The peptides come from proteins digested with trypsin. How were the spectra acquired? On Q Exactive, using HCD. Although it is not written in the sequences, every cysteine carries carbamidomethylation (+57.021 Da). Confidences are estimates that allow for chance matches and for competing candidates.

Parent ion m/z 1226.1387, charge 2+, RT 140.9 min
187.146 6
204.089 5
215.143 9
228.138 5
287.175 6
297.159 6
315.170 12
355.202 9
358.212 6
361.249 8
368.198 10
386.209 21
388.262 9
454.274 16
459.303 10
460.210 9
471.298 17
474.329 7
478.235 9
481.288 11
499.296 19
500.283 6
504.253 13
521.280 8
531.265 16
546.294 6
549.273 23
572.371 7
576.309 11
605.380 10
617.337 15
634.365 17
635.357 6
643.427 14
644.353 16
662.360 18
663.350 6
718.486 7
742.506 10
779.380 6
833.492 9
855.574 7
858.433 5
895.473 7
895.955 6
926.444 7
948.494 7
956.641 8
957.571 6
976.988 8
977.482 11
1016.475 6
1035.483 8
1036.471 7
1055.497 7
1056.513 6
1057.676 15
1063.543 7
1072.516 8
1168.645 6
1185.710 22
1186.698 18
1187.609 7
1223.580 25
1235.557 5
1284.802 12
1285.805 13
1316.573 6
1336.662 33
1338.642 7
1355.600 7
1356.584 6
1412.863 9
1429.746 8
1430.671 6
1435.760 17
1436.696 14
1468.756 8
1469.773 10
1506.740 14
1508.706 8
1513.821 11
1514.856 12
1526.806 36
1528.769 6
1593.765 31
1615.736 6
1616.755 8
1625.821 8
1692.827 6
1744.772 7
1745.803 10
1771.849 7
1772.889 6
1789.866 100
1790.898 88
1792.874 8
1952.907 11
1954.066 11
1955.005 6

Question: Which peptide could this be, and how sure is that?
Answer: ALSGGLYPVSAVLCDDDIMLTIK
Certainty: very likely
Alternative assignments: none close

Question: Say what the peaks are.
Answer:
* 228.138 = int(GGL)
* 315.170 = int(LSGG)
* 355.202 = int(PVSA)
* 358.212 = a5
* 361.249 = y3
* 368.198 = b5-H2O
* 386.209 = b5
* 454.274 = int(PVSAV)
* 471.298 = a6
* 474.329 = y4
* 481.288 = b6-H2O
* 499.296 = b6
* 605.380 = y5
* 634.365 = a7
* 644.353 = b7-H2O
* 662.360 = b7
* 833.492 = y7
* 895.473 = y16²⁺
* 948.494 = y8
* 976.988 = y17²⁺
* 977.482 = y17²⁺ iso1
* 1063.543 = y9
* 1223.580 = y10
* 1336.662 = y11
* 1435.760 = y12
* 1506.740 = y13
* 1593.765 = y14
* 1692.827 = y15
* 1772.889 = y16-NH3